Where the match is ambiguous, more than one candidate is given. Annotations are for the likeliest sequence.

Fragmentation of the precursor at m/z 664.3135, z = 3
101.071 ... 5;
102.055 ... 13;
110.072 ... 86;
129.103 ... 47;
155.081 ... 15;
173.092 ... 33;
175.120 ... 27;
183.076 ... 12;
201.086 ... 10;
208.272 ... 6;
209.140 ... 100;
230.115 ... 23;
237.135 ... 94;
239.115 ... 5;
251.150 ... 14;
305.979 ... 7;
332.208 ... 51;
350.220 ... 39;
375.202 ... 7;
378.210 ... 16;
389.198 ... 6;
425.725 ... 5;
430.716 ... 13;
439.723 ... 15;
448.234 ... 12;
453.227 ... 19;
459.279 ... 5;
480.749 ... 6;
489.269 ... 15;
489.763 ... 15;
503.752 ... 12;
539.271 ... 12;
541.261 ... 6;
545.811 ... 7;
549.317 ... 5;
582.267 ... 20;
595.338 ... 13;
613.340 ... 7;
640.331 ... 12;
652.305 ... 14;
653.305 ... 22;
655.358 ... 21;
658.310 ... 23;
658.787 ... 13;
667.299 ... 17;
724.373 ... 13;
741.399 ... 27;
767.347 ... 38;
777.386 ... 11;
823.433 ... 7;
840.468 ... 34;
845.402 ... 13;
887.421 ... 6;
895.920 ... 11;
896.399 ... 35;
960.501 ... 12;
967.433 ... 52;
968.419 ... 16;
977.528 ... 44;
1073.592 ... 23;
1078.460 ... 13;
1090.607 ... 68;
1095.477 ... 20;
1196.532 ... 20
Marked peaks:
imm. Q	101.071
a1	102.055
imm. H	110.072
a2	173.092
y1	175.120
b2-H2O	183.076
b2	201.086
int. VH-CO	209.140
int. TQ	230.115
int. VH	237.135
int. HT	239.115
b7-H2O²⁺	389.198
b8-H2O²⁺	439.723
y3	453.227
b9-H2O²⁺	503.752
b10-H2O²⁺	539.271
b5-H2O	541.261
y4	582.267
b6-H2O	640.331
y5	653.305
precursor-H2O³⁺	658.310
y11-NH3²⁺	658.787
y11²⁺	667.299
y6	767.347
b7-H2O	777.386
y14²⁺	845.402
y15-NH3²⁺	887.421
y15²⁺	895.920
y7	896.399
y8	967.433
y9-NH3	1078.460
y9	1095.477
y10	1196.532
Peptide call: EATKEVHTQAENAEFMR
Match probability: 0.99
Modified residues: none; Monoisotopic mass: 1989.9214 Da; Share of listed intensity explained: 58%; Backbone bonds with an ion: 12 of 16; Precursor neutral mass: 1989.919 Da

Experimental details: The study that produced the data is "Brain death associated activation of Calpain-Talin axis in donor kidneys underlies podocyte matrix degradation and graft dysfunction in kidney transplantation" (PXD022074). The sample analysed here came from Homo sapiens. Sample details: run type: fraction series; material: kidney cortex biopsy, pooled; fraction: gel slice 17. Digest: trypsin. Data acquired on Q Exactive HF.